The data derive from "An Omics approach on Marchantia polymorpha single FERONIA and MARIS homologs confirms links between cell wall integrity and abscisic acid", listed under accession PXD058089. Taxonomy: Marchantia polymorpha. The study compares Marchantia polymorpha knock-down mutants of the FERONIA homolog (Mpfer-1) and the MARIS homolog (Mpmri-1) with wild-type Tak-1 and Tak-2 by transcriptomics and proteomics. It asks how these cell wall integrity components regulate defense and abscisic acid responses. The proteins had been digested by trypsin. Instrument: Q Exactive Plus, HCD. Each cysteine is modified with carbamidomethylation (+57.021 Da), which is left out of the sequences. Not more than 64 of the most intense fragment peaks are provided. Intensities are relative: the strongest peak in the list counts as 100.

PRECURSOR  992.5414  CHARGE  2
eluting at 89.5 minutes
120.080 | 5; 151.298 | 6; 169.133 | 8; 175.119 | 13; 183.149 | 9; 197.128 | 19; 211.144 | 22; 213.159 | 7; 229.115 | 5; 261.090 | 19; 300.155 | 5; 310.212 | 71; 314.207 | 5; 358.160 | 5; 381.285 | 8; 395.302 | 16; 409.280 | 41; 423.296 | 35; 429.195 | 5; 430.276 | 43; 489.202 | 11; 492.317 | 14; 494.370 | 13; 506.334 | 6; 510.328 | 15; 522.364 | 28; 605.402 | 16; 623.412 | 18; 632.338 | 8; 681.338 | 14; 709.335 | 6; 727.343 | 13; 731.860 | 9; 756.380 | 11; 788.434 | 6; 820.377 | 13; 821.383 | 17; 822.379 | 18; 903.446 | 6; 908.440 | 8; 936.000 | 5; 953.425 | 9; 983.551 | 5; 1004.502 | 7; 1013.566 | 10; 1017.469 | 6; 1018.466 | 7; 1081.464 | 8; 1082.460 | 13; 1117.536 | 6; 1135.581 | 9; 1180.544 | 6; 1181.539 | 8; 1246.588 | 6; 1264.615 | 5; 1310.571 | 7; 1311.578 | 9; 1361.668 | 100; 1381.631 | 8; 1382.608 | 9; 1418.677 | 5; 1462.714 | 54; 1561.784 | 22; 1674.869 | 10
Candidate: IPVLVTPEGGIFESN[Deamidated]AIAR (firm, 99%)
Elemental formula: C90H146N22O28 | Precursor mass error: +0.3 ppm | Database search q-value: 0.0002 | Residues whose order the peaks leave open: G9-I11, F12-E13, S14-N15, A16-A18
Peak assignments:
1361.668 → y13
310.212 → b3
1462.714 → y14
430.276 → y4
409.280 → PVLV internal
423.296 → b4
522.364 → b5
1561.784 → y15
211.144 → b2
197.128 → PV internal
623.412 → b6
395.302 → a4
605.402 → b6-H2O
510.328 → PVLVT internal
681.338 → y13^2
494.370 → a5
175.119 → y1
1674.869 → y16
731.860 → y14^2
183.149 → a2
1135.581 → y11
169.133 → PV-CO internal
632.338 → y6
908.440 → y8
213.159 → VL internal
1004.502 → y9-NH3
936.000 → y18^2
314.207 → LVT internal
300.155 → N[Deamidated]AI internal
120.080 → imm. F
1264.615 → y12